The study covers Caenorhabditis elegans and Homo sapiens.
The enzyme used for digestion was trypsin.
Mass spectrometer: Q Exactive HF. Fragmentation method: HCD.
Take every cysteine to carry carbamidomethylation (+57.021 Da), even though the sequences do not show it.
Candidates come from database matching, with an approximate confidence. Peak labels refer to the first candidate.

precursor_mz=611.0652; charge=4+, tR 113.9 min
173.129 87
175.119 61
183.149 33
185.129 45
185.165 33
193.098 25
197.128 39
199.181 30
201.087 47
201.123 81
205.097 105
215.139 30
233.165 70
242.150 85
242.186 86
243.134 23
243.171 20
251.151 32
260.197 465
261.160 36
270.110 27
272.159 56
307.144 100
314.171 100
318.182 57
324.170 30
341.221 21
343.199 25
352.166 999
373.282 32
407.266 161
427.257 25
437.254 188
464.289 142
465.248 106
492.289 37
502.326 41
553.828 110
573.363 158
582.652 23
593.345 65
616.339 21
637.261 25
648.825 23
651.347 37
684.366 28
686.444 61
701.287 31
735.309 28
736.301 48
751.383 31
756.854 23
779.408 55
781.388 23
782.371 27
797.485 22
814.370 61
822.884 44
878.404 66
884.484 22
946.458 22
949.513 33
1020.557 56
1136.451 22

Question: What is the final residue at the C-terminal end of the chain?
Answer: K, lysine.

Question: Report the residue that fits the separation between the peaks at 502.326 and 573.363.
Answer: Measured gap 71.037 versus residue mass 71.037: a match to alanine (A).

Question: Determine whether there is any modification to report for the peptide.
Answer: Yes. Modification(s): oxidation on M12.

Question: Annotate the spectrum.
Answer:
260.197 y2 +IK
373.282 y3 +I
502.326 y4 +E
573.363 y5 +A
686.444 y6 +L
242.150 b3 +AAV
492.289 b5 +IH
751.383 b8 +GSD
1020.557 b10 +LR
648.825 b12(2+) +EM(+15.99)
756.854 b14(2+) +SE
814.370 b15(2+) +D
878.404 b16(2+) +Q
242.186 y2-H2O
243.171 y2-NH3
797.485 y7-NH3
314.171 internal-LAE
427.257 internal-LAEI

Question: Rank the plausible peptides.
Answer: AAVIHGSDLREM(+15.99)SEDQLAEIIK
Match confidence: 99%
Next best: none

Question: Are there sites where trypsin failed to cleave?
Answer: The number of missed sites is 1: after R10.

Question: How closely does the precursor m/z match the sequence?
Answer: The theoretical m/z is 611.0640, which gives an error of +2.0 ppm.